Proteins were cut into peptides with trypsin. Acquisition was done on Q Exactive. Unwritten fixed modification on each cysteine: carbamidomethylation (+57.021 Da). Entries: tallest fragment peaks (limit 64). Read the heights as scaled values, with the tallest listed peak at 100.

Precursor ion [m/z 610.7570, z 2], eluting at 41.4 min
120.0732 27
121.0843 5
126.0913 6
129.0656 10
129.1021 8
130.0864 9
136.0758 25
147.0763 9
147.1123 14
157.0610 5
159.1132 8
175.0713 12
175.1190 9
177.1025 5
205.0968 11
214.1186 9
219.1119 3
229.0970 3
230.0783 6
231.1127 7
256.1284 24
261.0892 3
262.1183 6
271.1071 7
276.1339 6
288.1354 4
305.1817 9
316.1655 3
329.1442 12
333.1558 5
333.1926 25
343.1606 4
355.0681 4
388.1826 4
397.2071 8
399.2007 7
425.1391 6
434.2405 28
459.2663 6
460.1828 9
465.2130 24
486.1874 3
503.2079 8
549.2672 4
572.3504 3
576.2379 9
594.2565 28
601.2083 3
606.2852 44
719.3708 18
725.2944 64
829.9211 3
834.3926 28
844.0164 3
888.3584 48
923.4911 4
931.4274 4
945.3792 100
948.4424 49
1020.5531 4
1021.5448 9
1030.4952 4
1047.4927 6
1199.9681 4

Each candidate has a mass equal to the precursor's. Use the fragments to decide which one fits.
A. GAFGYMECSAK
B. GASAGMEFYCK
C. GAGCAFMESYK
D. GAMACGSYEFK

A. Compare the matched b and y ions: 10 for A, 3 for B, 4 for C and 2 for D.

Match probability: 99%
Ions assigned: [(147.1123, "y(1)"), (305.1817, "y(3)"), (465.2130, "y(4)"), (594.2565, "y(5)"), (725.2944, "y(6)"), (888.3584, "y(7)"), (945.3792, "y(8)"), (129.0656, "b(2)"), (276.1339, "b(3)"), (333.1558, "b(4)"), (129.1021, "y(1)-H2O"), (130.0864, "y(1)-NH3"), (177.1025, "int. FG-CO"), (205.0968, "int. FG"), (219.1119, "int. AF"), (261.0892, "int. ME"), (136.0758, "immonium Y")]